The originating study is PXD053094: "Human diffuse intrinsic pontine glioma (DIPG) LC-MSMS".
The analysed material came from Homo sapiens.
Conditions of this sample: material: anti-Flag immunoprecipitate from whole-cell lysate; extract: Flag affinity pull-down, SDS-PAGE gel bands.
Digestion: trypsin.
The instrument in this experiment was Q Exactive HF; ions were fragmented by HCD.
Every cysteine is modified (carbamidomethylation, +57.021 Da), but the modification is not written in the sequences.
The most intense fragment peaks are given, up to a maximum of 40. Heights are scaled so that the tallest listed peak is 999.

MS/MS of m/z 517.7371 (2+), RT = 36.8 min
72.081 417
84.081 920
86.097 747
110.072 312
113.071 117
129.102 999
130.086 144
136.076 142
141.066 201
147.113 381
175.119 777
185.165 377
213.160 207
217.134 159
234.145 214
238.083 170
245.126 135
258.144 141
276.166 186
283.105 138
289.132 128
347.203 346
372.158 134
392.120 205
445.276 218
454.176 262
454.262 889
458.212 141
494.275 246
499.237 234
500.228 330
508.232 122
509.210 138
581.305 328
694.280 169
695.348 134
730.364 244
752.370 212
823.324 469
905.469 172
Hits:
#1 D[Dehydrated]ANGNSFATR - fairly confident
Modifications: dehydration on D1 | Molecular formula: C42H63N15O16 | Monoisotopic mass: 1033.4577 Da | Matched intensity: 21% | Order not shown by the fragments: D1-N3
Peaks accounted for: [(141.066, "a(2)"), (175.119, "y(1)"), (276.166, "y(2)"), (283.105, "b(3)"), (347.203, "y(3)"), (494.275, "y(4)"), (581.305, "y(5)"), (695.348, "y(6)"), (752.370, "y(7)")]